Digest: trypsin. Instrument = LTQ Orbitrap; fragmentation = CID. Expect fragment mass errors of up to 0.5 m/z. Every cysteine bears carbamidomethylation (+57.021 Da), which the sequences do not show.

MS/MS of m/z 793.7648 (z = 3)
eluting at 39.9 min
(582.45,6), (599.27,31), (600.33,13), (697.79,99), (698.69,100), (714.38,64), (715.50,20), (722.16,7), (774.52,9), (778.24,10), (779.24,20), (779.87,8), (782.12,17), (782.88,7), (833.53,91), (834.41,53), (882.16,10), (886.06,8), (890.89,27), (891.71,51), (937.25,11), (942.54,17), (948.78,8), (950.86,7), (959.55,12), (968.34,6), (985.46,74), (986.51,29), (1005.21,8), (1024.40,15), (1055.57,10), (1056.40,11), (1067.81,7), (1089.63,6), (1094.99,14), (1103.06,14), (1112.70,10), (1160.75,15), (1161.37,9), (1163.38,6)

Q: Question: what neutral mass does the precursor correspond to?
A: The m/z less the proton mass (1.00728), all multiplied by 3, is 2378.273 Da.

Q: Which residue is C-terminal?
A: That is arginine (R).

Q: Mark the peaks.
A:
mz,ion
937.25,y9
697.79,y13++
833.53,y16++ +VGD
890.89,y17++ +D
948.78,y18++ +D
1005.21,y19++ +I
1055.57,y20++ +T
599.27,b5
714.38,b6 +D
985.46,b9 +VGD
779.24,b15++
886.06,b17++ +TI
942.54,b18++ +L
1024.40,b19++ +Y
1067.81,b20++ +S
968.34,b9-NH3
1103.06,b21++ or y21-H2O++
715.50,b6 13C
986.51,b9 13C

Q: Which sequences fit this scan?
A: RLTIDDVGDTISRGGTILYSAR
Certainty: firm

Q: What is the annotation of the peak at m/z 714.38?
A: Peak m/z 714.38 -> b6: the first 6 residues (RLTIDD), charge 1+.

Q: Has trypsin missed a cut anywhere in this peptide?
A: Count: 2. Location: after R1 and R13.

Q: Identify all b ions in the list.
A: b5, b6, b9, b15, b17, b18, b19 and b20.

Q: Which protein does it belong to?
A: ATP-dependent 6-phosphofructokinase (pfkA, A0A2T5ILH8), residues 51 to 72.